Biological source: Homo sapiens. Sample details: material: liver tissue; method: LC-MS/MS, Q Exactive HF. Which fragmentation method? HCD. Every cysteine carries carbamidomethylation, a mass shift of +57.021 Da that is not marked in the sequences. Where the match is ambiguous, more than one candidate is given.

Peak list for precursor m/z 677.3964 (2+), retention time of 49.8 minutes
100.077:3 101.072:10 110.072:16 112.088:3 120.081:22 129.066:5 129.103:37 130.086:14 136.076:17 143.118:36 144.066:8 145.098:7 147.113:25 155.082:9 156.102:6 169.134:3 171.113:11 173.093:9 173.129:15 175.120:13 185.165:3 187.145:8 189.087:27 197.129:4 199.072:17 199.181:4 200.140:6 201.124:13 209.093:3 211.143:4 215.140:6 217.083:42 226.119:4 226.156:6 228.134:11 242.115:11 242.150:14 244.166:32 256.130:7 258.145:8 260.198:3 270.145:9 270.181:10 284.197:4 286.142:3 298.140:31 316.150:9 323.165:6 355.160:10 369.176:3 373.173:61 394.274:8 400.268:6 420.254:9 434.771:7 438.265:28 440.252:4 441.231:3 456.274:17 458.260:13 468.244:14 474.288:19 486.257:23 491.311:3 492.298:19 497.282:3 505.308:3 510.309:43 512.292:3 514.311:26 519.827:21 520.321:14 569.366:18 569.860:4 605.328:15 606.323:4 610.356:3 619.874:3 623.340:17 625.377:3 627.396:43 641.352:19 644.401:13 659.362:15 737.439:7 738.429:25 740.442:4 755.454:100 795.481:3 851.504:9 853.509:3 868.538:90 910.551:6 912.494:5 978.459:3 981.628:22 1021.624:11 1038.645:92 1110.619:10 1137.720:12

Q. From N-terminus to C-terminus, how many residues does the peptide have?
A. The peptide has 12 residues.

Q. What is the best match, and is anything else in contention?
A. N[Deamidated]TVGLIQLNRPK (secure)

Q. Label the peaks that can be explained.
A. 101.072 [Imm-Q], 112.088 [Imm-R-NH3], 129.103 [y1-H2O], 130.086 [y1-NH3], 143.118 [internal GL-CO], 147.113 [y1], 171.113 [internal GL], 173.129 [internal TV-CO], 189.087 [a2], 199.072 [b2-H2O], 200.140 [internal LN-CO], 201.124 [internal TV], 217.083 [b2], 226.156 [y2-H2O], 228.134 [internal LN], 242.150 [internal IQ], 244.166 [y2], 258.145 [internal TVG], 270.181 [internal VGL], 284.197 [internal GLI], 298.140 [b3-H2O], 316.150 [b3], 355.160 [b4-H2O], 373.173 [b4], 400.268 [y3], 434.771 [y7++], 458.260 [a5], 468.244 [b5-H2O], 486.257 [b5], 491.311 [y8++], 497.282 [y4-NH3], 512.292 [internal QLNR], 514.311 [y4], 519.827 [y9++], 569.366 [y10++], 627.396 [y5], 738.429 [y6-NH3], 755.454 [y6], 851.504 [y7-NH3], 868.538 [y7], 981.628 [y8], 1021.624 [y9-NH3], 1038.645 [y9], 1110.619 [b10], 1137.720 [y10]